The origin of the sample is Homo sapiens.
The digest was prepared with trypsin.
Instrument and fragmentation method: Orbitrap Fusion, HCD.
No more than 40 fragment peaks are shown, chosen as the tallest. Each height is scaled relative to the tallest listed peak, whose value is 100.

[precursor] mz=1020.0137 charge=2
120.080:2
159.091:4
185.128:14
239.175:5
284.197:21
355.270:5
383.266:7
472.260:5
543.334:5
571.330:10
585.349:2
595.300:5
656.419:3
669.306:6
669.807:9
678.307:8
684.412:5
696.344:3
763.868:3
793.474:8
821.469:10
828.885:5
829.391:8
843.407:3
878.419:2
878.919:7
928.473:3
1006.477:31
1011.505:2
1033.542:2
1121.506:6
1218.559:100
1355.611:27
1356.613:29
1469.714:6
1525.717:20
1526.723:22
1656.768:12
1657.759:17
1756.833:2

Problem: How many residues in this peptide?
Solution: Residue count: 17.

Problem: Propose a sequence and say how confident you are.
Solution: LAVVMGLHPDYFTSFWR
Match confidence: confident

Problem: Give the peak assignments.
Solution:
595.300 y4
696.344 y5
843.407 y6
1006.477 y7
1121.506 y8
1218.559 y9
1355.611 y10
678.307 y10++
1525.717 y12
1656.768 y13
828.885 y13++
878.419 y14++
185.128 b2
284.197 b3
383.266 b4
571.330 b6
684.412 b7
821.469 b8
1033.542 b10
669.306 y10-H2O++
669.807 y10-NH3++
355.270 a4
543.334 a6
656.419 a7
793.474 a8
1011.505 prec-NH3++
120.080 immonium F
159.091 immonium W
829.391 y13++ isotope
1356.613 y10 isotope
1526.723 y12 isotope
1657.759 y13 isotope

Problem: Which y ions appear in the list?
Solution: y4, y5, y6, y7, y8, y9, y10, y12, y13 and y14.

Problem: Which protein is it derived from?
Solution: Sestrin-2 (SESN2, P58004), residues 79 to 95.